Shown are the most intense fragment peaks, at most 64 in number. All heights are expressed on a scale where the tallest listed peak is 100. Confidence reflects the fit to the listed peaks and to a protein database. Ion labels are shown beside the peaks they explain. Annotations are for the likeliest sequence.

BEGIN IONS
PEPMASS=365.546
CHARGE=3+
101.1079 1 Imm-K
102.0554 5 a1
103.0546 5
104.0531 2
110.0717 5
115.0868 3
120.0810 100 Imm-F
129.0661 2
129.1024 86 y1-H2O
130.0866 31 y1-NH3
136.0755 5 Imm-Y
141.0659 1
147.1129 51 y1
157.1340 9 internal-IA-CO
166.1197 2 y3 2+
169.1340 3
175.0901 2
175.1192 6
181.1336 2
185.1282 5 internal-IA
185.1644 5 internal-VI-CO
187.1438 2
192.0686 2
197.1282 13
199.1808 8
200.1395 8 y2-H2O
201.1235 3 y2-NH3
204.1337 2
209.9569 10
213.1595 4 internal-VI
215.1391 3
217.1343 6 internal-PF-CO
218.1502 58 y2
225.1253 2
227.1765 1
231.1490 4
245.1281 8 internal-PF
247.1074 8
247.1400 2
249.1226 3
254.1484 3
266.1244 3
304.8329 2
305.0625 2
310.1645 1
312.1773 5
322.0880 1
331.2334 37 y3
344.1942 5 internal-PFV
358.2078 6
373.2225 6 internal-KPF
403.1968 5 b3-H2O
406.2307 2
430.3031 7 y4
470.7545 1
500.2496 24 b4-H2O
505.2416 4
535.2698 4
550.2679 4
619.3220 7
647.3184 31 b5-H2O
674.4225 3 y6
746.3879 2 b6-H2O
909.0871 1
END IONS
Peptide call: EYKPFVIAK - 99%
Mods: none; Formula: C54H83N11O13; Share of listed intensity explained: 79%; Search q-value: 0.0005; Organism: Bacillus subtilis; Measured neutral mass: 1093.616 Da; Order not fixed by the main ion series: E1-K3, P4-F5

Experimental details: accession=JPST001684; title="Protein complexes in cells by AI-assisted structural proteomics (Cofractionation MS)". Sampled organism(s): Bacillus subtilis subsp. subtilis str. 168. Recorded for this sample: strain: 168. The protease used was trypsin. Analysis was carried out on Q Exactive.